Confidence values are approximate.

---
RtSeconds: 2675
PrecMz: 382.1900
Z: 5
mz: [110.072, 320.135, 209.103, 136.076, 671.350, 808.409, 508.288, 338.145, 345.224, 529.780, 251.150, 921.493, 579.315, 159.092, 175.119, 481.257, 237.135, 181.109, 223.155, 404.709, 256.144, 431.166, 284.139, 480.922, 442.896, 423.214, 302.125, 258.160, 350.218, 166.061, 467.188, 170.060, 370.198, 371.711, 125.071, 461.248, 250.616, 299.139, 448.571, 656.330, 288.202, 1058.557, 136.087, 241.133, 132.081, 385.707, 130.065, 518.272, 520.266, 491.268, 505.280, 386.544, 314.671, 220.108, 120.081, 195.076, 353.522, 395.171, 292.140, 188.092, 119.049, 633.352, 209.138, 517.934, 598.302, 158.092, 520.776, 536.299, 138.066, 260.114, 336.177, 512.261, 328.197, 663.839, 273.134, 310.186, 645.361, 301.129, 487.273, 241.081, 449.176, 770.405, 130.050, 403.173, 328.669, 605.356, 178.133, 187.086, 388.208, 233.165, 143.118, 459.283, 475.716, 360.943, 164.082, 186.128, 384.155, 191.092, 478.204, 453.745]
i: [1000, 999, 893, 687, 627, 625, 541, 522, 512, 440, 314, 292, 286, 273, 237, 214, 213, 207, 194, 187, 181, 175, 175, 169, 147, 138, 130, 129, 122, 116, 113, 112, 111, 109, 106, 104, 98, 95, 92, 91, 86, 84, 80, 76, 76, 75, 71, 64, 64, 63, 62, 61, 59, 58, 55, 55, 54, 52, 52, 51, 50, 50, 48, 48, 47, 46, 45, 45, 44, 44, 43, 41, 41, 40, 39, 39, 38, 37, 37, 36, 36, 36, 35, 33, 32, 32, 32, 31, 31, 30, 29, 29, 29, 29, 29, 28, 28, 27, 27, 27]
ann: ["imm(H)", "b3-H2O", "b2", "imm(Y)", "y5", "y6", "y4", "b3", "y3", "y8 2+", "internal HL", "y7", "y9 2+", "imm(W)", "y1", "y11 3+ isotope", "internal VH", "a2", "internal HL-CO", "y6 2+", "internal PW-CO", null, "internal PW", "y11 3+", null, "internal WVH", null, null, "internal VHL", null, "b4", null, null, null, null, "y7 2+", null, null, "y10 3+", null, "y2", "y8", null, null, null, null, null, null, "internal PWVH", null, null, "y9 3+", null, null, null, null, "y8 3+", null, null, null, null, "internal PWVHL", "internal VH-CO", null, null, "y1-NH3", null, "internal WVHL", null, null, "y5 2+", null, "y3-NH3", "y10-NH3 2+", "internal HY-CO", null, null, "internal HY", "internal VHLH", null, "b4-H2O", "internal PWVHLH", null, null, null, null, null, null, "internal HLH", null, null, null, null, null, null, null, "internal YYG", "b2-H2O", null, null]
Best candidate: HAEEPWVHLHYYGLR (confidence 90%)
PTMs: none
Chemical formula: C90H123N25O22
Calculated mass: 1905.9275 Da
Share of listed intensity explained: 78%
Bonds covered: 13 of 14
Protein match: DNA-directed RNA polymerase III subunit RPC5 (POLR3E, Q9NVU0)
Precursor neutral mass: 1905.914 Da

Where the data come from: The specimen is from Homo sapiens. Digestion of the proteins employed trypsin. Method used for fragmentation: HCD.